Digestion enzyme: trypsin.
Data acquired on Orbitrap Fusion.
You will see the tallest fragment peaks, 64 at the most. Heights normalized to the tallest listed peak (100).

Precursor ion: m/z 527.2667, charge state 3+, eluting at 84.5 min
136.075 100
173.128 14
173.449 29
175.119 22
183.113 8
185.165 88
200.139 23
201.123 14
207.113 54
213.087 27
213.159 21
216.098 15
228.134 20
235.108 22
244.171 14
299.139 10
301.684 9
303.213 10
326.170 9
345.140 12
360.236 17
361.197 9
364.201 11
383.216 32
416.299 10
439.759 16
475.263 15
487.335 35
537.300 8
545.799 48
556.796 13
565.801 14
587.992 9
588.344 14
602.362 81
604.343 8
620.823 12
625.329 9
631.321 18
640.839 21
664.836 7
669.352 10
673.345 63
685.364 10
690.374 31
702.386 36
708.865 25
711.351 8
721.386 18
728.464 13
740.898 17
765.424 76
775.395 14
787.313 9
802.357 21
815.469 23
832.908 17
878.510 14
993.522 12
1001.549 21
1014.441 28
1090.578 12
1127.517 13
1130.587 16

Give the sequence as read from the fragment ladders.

The precursor ion (m/z 527.2667, charge 3+) has a neutral mass of 1578.778 Da.

In the y series, reading runs from the C-terminus and begins at water plus a proton (19.018):
y1 175.119: +156.101 = R
y2 303.213: +128.094 = K
y3 360.236: +57.023 = G
y4 475.263: +115.027 = D
y5 588.344: +113.081 = L/I
y6 702.386: +114.042 = N
y7 815.469: +113.083 = L/I
y8 1001.549: +186.080 = W
y9 1130.587: +129.038 = E
Subtract the last y ion from the whole peptide (MH+): 449.20 = a stretch that the mass alone does not identify

So far the sequence reads <449.20>EWLNLDGKR, with masses in place of the unread parts. L stands for leucine or isoleucine, which have the same mass.

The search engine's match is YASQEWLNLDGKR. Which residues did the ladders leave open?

YASQ accounts for the 449.20 gap (calc. 449.191).
Peptide mass: 1578.779 Da (calculated).

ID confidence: confident
Peak assignments: 136.075: imm(Y), 673.345: y11++, 207.113: a2+, 702.386: y6+, 708.865: y12++, 815.469: y7+, 175.119: y1+, 235.108: b2+, 1001.549: y8+, 360.236: y3+, 1130.587: y9+, 475.263: y4+, 588.344: y5+, 565.801: y9++, 556.796: y9-H2O++, 345.140: int SQE, 620.823: y10-H2O++, 303.213: y2+, 685.364: y6-NH3+, 664.836: y11-NH3++